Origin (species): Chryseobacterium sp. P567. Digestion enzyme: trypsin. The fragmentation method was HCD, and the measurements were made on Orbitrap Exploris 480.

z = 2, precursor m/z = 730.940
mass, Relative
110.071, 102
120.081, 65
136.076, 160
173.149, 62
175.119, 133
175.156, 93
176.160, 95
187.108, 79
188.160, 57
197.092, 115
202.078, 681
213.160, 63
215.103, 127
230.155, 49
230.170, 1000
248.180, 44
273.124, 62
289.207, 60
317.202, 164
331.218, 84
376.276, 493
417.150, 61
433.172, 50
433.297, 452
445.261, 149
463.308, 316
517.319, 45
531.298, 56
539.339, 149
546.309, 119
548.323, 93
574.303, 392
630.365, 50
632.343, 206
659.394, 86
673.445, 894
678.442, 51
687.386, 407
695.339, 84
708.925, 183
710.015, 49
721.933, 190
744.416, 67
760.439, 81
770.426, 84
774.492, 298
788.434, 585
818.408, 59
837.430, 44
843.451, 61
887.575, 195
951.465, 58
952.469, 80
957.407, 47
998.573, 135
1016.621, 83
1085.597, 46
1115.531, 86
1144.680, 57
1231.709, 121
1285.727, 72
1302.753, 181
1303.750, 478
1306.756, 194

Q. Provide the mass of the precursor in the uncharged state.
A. It comes to 1459.865 Da, via (m/z − 1.00728) × 2.

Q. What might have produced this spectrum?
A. [+229.1629]-SQELTPISK[+229.1629] (almost certain)

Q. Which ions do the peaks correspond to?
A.
230.170,intact tag
289.207,a1
317.202,b1
376.276,y1
445.261,b2
463.308,y2
546.309,a3
574.303,b3
659.394,a4
673.445,y4
687.386,b4
721.933,prec-H2O²⁺
760.439,a5
770.426,b5-H2O
774.492,y5
788.434,b5
887.575,y6
998.573,b7
1016.621,y7
1085.597,b8
1144.680,y8